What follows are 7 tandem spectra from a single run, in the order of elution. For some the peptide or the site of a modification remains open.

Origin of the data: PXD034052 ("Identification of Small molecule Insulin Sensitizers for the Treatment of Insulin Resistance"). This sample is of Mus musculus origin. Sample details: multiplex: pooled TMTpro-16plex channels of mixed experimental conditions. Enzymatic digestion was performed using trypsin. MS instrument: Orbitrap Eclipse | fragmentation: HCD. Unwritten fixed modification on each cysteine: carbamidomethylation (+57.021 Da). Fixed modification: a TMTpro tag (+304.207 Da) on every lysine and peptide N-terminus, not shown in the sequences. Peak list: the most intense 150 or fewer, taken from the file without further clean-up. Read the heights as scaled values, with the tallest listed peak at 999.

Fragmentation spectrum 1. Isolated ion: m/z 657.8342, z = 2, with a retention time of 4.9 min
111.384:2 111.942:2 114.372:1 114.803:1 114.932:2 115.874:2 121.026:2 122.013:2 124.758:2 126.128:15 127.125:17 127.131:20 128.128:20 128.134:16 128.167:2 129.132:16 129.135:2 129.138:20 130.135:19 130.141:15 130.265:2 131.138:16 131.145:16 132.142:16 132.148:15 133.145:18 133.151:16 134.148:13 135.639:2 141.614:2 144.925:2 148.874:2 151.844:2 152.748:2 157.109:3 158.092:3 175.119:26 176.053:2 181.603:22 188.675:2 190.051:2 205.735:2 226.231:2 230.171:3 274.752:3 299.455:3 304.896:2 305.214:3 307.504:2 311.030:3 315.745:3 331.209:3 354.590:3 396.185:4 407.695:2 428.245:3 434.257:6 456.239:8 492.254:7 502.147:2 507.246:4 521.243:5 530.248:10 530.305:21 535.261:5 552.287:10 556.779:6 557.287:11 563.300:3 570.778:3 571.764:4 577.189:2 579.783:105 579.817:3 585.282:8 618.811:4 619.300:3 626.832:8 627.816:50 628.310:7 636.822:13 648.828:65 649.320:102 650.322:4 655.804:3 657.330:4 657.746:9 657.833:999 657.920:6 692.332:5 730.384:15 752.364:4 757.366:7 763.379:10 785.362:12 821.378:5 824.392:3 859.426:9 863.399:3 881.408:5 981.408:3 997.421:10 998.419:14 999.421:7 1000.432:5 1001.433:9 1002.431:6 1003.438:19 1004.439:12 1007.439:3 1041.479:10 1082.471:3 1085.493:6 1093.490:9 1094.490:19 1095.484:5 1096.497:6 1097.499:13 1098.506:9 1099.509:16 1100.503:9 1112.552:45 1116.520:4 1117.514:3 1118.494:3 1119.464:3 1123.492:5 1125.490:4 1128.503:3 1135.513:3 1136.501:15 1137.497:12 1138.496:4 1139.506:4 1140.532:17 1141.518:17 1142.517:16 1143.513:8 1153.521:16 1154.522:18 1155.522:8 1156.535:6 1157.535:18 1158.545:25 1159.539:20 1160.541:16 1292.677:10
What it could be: {"EEAEAQGVR with a sodium ion in place of a proton (+21.982 Da) (unlocalised)": "more likely than not, 65%"}
Precursor neutral mass: 1313.654 Da
Peak assignments: 126.128 reporter, 127.125 reporter, 127.131 reporter, 128.128 reporter, 128.134 reporter, 129.132 reporter, 129.135 reporter, 129.138 reporter, 130.135 reporter, 130.141 reporter, 131.138 reporter, 131.145 reporter, 132.142 reporter, 132.148 reporter, 133.145 reporter, 133.151 reporter, 134.148 reporter, 157.109 y1-18, 158.092 y1-17, 175.119 y1, 305.214 intact tag, 331.209 y3, 428.245 a1, 456.239 b1, 530.305 y5, 557.287 a2, 585.282 b2, 648.828 prec-18^2+, 649.320 prec-17^2+, 657.833 prec^2+, 730.384 y7, 757.366 a4, 785.362 b4, 859.426 y8, 1041.479 b7

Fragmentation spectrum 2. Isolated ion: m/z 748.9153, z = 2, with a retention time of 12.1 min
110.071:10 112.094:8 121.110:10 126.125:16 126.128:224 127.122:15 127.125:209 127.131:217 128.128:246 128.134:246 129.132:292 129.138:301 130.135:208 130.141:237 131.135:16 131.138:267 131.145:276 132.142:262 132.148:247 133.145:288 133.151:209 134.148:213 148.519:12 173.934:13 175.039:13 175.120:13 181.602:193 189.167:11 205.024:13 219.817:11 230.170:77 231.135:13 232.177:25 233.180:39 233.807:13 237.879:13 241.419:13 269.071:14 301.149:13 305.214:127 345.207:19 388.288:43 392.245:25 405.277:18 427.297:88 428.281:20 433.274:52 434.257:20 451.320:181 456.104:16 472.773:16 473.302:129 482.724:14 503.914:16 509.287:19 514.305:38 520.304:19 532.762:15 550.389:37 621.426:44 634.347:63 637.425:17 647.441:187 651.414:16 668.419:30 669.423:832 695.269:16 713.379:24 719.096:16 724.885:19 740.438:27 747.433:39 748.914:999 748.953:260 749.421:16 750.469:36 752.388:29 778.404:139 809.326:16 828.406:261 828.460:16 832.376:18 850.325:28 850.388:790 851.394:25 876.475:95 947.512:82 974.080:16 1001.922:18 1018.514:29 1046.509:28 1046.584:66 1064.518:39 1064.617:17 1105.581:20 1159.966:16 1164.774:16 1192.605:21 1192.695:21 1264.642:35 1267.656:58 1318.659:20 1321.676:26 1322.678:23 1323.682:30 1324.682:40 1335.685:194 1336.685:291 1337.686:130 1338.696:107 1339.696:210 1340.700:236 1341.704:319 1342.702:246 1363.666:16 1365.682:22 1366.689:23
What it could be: {"STGYDPVK plus a sodium ion in place of a proton (+21.982 Da), site not determined": "highly likely, 90%"}
Protein match: SUMO-activating enzyme subunit 2 (Uba2, Q9Z1F9)
Position in protein: 246-253
Precursor neutral mass: 1495.816 Da
Peak assignments: 126.125 reporter, 126.128 reporter, 127.122 reporter, 127.125 reporter, 127.131 reporter, 128.128 reporter, 128.134 reporter, 129.132 reporter, 129.138 reporter, 130.135 reporter, 130.141 reporter, 131.135 reporter, 131.138 reporter, 131.145 reporter, 132.142 reporter, 132.148 reporter, 133.145 reporter, 133.151 reporter, 134.148 reporter, 305.214 intact tag, 392.245 b1, 451.320 y1, 550.389 y2, 647.441 y3, 713.379 b4, 748.914 prec^2+, 749.421 prec^2+ isotope, 832.376 b5-18, 850.388 b5, 851.394 b5 isotope, 947.512 y5, 1018.514 a7, 1046.509 b7, 1105.581 y7

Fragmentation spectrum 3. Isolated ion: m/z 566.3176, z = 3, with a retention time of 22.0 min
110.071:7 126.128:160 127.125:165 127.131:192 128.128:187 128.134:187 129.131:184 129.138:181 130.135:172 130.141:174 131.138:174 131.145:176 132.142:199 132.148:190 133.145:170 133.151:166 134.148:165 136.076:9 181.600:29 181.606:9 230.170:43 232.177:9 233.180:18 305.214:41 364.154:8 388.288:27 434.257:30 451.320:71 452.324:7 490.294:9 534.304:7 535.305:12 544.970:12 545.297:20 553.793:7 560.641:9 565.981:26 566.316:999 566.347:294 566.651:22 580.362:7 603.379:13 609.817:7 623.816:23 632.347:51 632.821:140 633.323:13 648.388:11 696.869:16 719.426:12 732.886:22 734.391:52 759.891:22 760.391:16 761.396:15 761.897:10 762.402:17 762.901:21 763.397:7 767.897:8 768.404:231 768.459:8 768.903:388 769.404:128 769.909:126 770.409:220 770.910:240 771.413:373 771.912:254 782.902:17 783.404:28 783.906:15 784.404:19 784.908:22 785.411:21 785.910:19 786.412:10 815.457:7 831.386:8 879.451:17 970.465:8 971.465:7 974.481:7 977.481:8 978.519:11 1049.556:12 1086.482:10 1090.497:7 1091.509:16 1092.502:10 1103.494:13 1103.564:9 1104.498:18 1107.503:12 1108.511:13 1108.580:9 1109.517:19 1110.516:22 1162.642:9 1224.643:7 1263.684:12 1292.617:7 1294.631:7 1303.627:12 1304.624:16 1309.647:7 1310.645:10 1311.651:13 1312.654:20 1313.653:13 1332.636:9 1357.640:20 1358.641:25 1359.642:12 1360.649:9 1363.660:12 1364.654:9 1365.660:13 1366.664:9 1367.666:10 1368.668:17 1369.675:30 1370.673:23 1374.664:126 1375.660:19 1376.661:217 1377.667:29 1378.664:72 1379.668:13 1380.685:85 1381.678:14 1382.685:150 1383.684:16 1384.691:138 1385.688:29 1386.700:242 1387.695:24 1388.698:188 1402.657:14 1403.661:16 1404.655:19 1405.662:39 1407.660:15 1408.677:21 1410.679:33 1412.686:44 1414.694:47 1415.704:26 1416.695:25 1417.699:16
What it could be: {"ETLAVNYEK with a sodium ion in place of a proton (+21.982 Da) (unlocalised)": "about even, 40%"}
Precursor neutral mass: 1695.931 Da
Peak assignments: 126.128 reporter, 127.125 reporter, 127.131 reporter, 128.128 reporter, 128.134 reporter, 129.131 reporter, 129.138 reporter, 130.135 reporter, 130.141 reporter, 131.138 reporter, 131.145 reporter, 132.142 reporter, 132.148 reporter, 133.145 reporter, 133.151 reporter, 134.148 reporter, 136.076 Y immonium, 305.214 intact tag, 434.257 b1, 451.320 y1, 452.324 y1 isotope, 535.305 b2, 560.641 prec-17^3+, 566.316 prec^3+, 566.651 prec^3+ isotope, 632.347 y8^2+, 648.388 b3, 719.426 b4, 879.451 y4, 978.519 y5, 1049.556 y6, 1162.642 y7, 1263.684 y8

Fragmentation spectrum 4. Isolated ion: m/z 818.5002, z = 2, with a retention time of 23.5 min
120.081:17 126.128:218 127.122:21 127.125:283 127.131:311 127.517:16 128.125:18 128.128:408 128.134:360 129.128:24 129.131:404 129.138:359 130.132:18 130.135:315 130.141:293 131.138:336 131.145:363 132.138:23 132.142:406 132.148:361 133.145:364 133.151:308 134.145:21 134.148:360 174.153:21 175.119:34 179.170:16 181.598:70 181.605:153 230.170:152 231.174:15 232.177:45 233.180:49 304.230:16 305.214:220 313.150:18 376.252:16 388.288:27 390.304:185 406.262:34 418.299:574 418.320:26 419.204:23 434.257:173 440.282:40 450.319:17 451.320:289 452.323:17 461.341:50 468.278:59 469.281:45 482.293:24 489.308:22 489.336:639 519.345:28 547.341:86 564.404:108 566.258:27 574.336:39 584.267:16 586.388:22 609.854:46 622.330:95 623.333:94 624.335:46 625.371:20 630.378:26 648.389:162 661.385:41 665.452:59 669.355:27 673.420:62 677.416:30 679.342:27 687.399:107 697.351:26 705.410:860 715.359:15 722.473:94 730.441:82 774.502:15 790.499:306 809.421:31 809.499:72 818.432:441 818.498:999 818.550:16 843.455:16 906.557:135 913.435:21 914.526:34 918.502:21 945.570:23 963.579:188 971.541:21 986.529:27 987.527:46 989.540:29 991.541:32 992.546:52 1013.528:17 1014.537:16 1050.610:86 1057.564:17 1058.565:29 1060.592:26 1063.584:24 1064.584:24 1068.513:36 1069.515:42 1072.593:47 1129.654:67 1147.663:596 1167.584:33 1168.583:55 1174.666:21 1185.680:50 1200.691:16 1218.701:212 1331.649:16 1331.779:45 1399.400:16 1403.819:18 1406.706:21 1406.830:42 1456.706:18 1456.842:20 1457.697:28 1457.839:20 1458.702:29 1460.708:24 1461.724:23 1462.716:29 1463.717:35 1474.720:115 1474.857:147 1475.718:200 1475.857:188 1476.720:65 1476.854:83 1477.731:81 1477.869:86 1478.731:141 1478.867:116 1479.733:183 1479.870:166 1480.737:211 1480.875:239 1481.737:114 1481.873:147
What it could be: {"LAPSGPSGTLK": "almost certain, 99%"}
Modifications: only the fixed ones
Explained intensity: 61%
Protein match: Fascin (Fscn1, Q61553)
Position in protein: 231-241
Precursor neutral mass: 1634.986 Da
Peptide ends: one end was not made by the enzyme
Peak assignments: 126.128 reporter, 127.122 reporter, 127.125 reporter, 127.131 reporter, 128.125 reporter, 128.128 reporter, 128.134 reporter, 129.128 reporter, 129.131 reporter, 129.138 reporter, 130.132 reporter, 130.135 reporter, 130.141 reporter, 131.138 reporter, 131.145 reporter, 132.138 reporter, 132.142 reporter, 132.148 reporter, 133.145 reporter, 133.151 reporter, 134.145 reporter, 134.148 reporter, 305.214 intact tag, 313.150 int(APSG), 390.304 a1, 418.299 b1, 451.320 y1, 452.323 y1 isotope, 461.341 a2, 482.293 y7^2+, 489.336 b2, 564.404 y2, 574.336 y9^2+, 586.388 b3, 609.854 y10^2+, 665.452 y3, 673.420 b4, 722.473 y4, 730.441 b5, 809.499 y5, 818.498 prec^2+, 906.557 y6, 914.526 b7, 945.570 y7-18, 963.579 y7, 971.541 b8, 1050.610 y8, 1072.593 b9, 1129.654 y9-18, 1147.663 y9, 1185.680 b10, 1200.691 y10-18, 1218.701 y10

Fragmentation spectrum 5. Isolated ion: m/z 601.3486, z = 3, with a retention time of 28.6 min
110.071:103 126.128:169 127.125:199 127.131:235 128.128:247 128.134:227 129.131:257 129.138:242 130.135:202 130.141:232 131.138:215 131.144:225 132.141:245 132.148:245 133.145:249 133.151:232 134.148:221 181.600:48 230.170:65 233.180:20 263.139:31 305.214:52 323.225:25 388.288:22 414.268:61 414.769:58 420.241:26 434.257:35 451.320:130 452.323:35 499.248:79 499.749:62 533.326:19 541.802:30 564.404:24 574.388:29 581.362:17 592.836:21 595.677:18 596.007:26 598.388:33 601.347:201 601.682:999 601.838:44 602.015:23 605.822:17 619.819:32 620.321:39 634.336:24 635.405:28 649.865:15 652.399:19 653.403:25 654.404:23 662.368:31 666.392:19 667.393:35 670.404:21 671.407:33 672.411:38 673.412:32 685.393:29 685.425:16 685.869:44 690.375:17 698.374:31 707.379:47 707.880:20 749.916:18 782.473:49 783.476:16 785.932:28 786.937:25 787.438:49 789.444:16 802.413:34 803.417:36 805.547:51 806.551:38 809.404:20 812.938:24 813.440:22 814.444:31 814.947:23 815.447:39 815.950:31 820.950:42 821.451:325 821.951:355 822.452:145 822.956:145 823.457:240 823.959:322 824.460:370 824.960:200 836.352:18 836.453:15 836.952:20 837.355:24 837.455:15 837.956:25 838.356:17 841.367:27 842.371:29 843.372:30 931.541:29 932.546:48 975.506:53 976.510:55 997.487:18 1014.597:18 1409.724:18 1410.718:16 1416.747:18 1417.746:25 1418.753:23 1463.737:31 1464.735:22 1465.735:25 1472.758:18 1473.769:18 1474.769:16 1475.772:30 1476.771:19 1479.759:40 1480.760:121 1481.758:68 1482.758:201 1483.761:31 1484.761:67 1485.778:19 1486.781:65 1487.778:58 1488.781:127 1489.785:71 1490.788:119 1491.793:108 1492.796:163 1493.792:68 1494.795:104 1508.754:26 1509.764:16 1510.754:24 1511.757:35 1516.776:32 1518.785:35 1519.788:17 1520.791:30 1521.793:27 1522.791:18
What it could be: {"EQQVADLQLK with a sodium ion in place of a proton (+21.982 Da) (unlocalised)": "about even, 40%"}
Precursor neutral mass: 1801.024 Da
Peak assignments: 126.128 reporter, 127.125 reporter, 127.131 reporter, 128.128 reporter, 128.134 reporter, 129.131 reporter, 129.138 reporter, 130.135 reporter, 130.141 reporter, 131.138 reporter, 131.144 reporter, 132.141 reporter, 132.148 reporter, 133.145 reporter, 133.151 reporter, 134.148 reporter, 305.214 intact tag, 434.257 b1, 451.320 y1, 452.323 y1 isotope, 564.404 y2, 595.677 prec-17^3+, 596.007 prec-17^3+ isotope, 601.347 prec^3+, 690.375 b3, 789.444 b4, 805.547 y4, 806.551 y4 isotope, 997.487 b6

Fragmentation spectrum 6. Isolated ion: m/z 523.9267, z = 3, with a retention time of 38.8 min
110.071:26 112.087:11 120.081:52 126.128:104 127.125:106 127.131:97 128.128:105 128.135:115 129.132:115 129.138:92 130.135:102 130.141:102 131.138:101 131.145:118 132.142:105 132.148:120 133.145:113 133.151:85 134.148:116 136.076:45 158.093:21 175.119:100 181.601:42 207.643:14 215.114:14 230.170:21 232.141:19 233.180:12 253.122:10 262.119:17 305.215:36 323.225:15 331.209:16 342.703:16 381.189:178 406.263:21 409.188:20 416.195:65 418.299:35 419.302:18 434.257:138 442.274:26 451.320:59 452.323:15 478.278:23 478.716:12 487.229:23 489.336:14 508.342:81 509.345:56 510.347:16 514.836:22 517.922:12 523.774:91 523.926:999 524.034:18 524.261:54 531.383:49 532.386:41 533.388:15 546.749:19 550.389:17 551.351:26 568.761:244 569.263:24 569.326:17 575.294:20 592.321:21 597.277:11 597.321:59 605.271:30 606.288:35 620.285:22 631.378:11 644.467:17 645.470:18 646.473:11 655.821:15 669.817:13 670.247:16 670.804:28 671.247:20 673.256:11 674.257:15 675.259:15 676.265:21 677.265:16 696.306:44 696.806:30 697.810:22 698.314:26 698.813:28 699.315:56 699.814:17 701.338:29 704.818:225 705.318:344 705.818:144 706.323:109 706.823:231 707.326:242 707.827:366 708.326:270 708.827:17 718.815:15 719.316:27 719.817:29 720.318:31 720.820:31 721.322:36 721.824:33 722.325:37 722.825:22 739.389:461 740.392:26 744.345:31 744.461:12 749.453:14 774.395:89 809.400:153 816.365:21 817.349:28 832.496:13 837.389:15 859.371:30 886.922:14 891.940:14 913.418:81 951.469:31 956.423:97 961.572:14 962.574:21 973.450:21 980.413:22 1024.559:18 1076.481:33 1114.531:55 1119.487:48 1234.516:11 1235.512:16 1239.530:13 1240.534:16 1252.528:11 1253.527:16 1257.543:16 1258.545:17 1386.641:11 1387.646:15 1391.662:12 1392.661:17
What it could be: {"EYPDFNFVGR plus a sodium ion in place of a proton (+21.982 Da), site not determined": "highly likely, 90%"}
Protein match: KH domain-containing RNA-binding protein QKI (Qki, Q9QYS9)
Position in protein: 92-101
Precursor neutral mass: 1568.758 Da
Peak assignments: 112.087 R-17 immonium, 120.081 F immonium, 126.128 reporter, 127.125 reporter, 127.131 reporter, 128.128 reporter, 128.135 reporter, 129.132 reporter, 129.138 reporter, 130.135 reporter, 130.141 reporter, 131.138 reporter, 131.145 reporter, 132.142 reporter, 132.148 reporter, 133.145 reporter, 133.151 reporter, 134.148 reporter, 136.076 Y immonium, 158.093 y1-17, 175.119 y1, 215.114 y2-17, 232.141 y2, 305.215 intact tag, 331.209 y3, 406.263 a1, 409.188 int(FNF), 434.257 b1, 478.278 y4, 478.716 y8-17^2+, 487.229 y8^2+, 517.922 prec-18^3+, 523.926 prec^3+, 524.261 prec^3+ isotope, 568.761 y9^2+, 569.263 y9^2+ isotope, 569.326 a2, 575.294 y5-17, 592.321 y5, 597.321 b2, 739.389 y6, 740.392 y6 isotope, 859.371 y7-17, 956.423 y8-17, 973.450 y8, 1119.487 y9-17

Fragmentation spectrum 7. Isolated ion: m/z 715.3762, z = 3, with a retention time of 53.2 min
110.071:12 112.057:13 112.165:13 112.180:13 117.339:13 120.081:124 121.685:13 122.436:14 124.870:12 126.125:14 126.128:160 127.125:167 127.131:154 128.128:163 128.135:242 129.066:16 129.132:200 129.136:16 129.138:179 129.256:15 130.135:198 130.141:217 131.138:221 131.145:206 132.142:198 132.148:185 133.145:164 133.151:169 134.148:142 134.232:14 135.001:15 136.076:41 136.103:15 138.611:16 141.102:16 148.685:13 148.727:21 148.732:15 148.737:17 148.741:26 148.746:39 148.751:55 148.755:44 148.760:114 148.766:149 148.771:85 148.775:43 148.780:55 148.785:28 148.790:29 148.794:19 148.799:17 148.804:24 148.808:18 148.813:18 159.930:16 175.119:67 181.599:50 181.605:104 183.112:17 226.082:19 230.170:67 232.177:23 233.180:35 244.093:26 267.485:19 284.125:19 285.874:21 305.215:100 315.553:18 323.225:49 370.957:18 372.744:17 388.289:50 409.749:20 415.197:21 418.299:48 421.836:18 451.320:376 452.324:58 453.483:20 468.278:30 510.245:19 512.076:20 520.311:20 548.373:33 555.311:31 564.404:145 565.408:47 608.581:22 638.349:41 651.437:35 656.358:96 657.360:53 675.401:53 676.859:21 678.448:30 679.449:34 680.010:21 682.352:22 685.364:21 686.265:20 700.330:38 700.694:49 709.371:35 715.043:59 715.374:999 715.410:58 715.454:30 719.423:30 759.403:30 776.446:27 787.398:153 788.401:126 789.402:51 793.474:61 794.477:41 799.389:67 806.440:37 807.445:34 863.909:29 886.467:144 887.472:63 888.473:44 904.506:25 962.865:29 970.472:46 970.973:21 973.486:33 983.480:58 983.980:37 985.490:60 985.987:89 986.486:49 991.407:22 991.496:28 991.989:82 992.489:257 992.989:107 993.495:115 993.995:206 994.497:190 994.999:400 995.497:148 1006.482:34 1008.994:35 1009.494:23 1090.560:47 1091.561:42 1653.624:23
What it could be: {"YSTMVFGMQ(deam)DNLK via the M+1 peak": "highly likely, 85%"}
Modifications: deamidation on Q9
Explained intensity: 57%
Protein match: Fucose-1-phosphate guanylyltransferase (Fpgt, G5E8F4)
Position in protein: 457-469
Precursor neutral mass: 2143.107 Da (M+1 peak)
Peak assignments: 120.081 F immonium, 126.125 reporter, 126.128 reporter, 127.125 reporter, 127.131 reporter, 128.128 reporter, 128.135 reporter, 129.132 reporter, 129.136 reporter, 129.138 reporter, 130.135 reporter, 130.141 reporter, 131.138 reporter, 131.145 reporter, 132.142 reporter, 132.148 reporter, 133.145 reporter, 133.151 reporter, 134.148 reporter, 136.076 Y immonium, 305.215 intact tag, 451.320 y1, 452.324 y1 isotope, 468.278 b1, 555.311 b2, 564.404 y2, 565.408 y2 isotope, 638.349 b3-18, 656.358 b3, 657.360 b3 isotope, 678.448 y3, 679.449 y3 isotope, 709.371 prec-17^3+, 715.043 prec^3+, 715.374 prec^3+ isotope, 759.403 a4, 776.446 y4-17, 787.398 b4, 788.401 b4 isotope, 789.402 b4 2nd isotope, 793.474 y4, 794.477 y4 isotope, 886.467 b5, 887.472 b5 isotope, 888.473 b5 2nd isotope, 904.506 y5-18, 1090.560 b7, 1091.561 b7 isotope